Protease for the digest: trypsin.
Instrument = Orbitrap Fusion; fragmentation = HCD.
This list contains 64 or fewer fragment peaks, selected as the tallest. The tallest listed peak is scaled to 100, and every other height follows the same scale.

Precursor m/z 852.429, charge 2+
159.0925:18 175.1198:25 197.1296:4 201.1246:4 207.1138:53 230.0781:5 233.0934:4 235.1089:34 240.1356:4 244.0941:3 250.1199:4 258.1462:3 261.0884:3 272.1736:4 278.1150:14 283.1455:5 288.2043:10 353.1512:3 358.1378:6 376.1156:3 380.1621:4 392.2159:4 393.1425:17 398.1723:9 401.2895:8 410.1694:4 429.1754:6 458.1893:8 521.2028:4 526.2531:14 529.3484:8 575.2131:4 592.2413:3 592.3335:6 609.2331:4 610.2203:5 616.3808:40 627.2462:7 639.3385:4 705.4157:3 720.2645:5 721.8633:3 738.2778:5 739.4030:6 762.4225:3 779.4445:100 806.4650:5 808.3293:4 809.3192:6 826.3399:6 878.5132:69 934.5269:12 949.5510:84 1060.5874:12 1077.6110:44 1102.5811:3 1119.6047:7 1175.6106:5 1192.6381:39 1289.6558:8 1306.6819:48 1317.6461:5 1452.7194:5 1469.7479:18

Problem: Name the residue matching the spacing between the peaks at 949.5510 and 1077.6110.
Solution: Between the peaks lies a gap of 128.0600, matching glutamine (Q), for which the residue mass is 128.0586.

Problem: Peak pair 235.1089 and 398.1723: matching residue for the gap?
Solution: The observed gap, 163.0634, agrees with the residue mass of tyrosine (Y), 163.0633.

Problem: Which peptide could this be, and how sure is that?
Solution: SFYNDQAVYSQLIR [fairly confident]

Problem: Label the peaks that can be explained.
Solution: 175.1198: y1, 207.1138: a2, 230.0781: ND internal, 235.1089: b2, 244.0941: DQ internal, 250.1199: YN-CO internal, 278.1150: YN internal, 288.2043: y2, 358.1378: NDQ internal, 380.1621: b3-H2O, 393.1425: YND internal, 398.1723: b3, 401.2895: y3, 429.1754: NDQA internal, 521.2028: YNDQ internal, 529.3484: y4, 609.2331: b5-H2O, 610.2203: b5-NH3, 616.3808: y5, 627.2462: b5, 738.2778: b6-NH3, 762.4225: y6-NH3, 779.4445: y6, 808.3293: b7-H2O, 809.3192: b7-NH3, 826.3399: b7, 878.5132: y7, 949.5510: y8, 1060.5874: y9-NH3, 1077.6110: y9, 1175.6106: y10-NH3, 1192.6381: y10, 1289.6558: y11-NH3, 1306.6819: y11, 1452.7194: y12-NH3, 1469.7479: y12